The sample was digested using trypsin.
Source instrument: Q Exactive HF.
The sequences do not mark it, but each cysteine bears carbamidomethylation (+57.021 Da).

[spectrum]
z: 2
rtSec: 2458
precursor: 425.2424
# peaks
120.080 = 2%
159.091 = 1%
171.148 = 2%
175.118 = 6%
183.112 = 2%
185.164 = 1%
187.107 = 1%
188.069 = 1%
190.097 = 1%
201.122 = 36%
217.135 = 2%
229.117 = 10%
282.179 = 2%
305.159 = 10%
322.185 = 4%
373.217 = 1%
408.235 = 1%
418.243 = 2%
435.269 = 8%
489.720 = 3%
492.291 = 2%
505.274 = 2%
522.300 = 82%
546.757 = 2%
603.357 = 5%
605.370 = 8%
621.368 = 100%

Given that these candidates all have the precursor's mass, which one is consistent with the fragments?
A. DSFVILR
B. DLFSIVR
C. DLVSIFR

Choice C, DLVSIFR.

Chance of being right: 0.99
Identified fragments: 120.080: imm. F, 175.118: y1, 187.107: VS internal, 201.122: a2, 229.117: b2, 305.159: y2-NH3, 322.185: y2, 418.243: y3-NH3, 435.269: y3, 505.274: y4-NH3, 522.300: y4, 603.357: y5-H2O, 621.368: y5